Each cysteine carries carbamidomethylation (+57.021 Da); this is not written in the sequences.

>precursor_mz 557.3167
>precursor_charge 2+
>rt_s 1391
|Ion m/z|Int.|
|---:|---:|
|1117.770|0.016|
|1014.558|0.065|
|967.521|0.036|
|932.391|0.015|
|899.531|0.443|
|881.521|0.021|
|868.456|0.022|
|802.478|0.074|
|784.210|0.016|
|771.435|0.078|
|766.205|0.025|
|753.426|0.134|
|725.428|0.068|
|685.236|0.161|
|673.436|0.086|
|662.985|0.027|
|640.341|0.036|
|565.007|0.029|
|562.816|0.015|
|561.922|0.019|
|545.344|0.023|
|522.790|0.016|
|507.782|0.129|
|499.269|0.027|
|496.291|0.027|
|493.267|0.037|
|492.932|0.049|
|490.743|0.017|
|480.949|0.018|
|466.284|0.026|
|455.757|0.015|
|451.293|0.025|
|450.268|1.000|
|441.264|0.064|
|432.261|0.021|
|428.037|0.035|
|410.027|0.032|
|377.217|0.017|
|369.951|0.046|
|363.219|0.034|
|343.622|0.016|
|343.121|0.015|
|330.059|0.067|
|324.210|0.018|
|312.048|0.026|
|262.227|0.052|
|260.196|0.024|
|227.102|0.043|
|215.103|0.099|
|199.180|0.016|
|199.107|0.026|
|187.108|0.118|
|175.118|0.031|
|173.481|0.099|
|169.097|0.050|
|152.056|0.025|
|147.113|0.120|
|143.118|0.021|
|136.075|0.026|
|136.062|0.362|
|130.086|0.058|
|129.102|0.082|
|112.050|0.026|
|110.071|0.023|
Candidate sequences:
1. VDPELRGSLK (0.99)
PTMs: none
Cleavages seen: 6 of 9
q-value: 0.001
Protein: Small ribosomal subunit protein uS9 (rpsI, T0D2S4)
Organism: Alicyclobacillus acidoterrestris
Observed mass: 1112.619 Da
Residues the ladder does not order: L5-S8
Assignments:
m/z 147.113: y1
m/z 260.196: y2
m/z 673.436: y6
m/z 802.478: y7
m/z 899.531: y8
m/z 450.268: y8(2+)
m/z 1014.558: y9
m/z 507.782: y9(2+)
m/z 215.103: b2
m/z 967.521: b9
m/z 129.102: y1-H2O
m/z 130.086: y1-NH3
m/z 881.521: y8-H2O
m/z 441.264: y8-H2O(2+)
m/z 499.269: y9-NH3(2+)
m/z 187.108: a2
m/z 199.107: int(PE-CO)
m/z 227.102: int(PE)
m/z 496.291: int(PELR)
m/z 640.341: int(PELRGS)

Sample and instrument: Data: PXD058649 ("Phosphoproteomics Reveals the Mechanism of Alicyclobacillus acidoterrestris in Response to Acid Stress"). The sample was obtained from Alicyclobacillus acidoterrestris. Experimental condition: material: cells; medium: AAM medium. Peptides were produced with trypsin as the protease. MS/MS on Q Exactive HF, fragmentation by HCD.